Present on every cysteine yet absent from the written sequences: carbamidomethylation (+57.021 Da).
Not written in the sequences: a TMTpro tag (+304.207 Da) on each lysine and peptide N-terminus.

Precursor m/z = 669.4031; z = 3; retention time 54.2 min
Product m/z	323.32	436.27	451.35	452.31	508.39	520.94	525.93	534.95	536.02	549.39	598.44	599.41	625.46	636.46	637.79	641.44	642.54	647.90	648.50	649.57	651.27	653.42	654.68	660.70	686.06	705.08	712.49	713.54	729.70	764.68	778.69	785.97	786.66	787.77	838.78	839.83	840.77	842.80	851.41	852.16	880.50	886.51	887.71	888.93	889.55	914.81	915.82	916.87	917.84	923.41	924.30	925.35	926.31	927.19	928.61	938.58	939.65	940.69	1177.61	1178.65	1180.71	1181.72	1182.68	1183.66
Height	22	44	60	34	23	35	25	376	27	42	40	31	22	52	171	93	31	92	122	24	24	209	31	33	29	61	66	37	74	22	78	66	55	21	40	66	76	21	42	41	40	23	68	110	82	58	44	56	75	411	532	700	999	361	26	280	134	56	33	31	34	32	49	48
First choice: MLSKPENFK
ID confidence: very high
Close rivals: -
Chemical formula: C73[13C]21H155N15[15N]6O23S; Calculated mass: 2005.1852 Da; Bonds covered: 7 of 8; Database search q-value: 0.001; Organism: Homo sapiens; Measured neutral mass: 2005.187 Da
Marked peaks: 534.95: b4++; 938.58: y5+; 939.65: y5+ 13C; 647.90: b6++; 778.69: b8++; 729.70: y7++; 785.97: y8++; 712.49: y3+; 705.08: b7++; 451.35: y1+; 636.46: b3+; 436.27: b1+; 549.39: b2+; 598.44: y2+; 713.54: y3+ 13C; 686.06: y6++

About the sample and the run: The sample originates from Homo sapiens. Conditions of this sample: material: retina (macular punch inferior to fovea); mixed in multiplex: post-mortem interval 12 h and 18 h, 7 donors; fraction: high pH fraction 40% acetonitrile. Proteolysis: trypsin. Instrument: Orbitrap Eclipse; fragmentation: CID. Fragment tolerance: 0.5 m/z.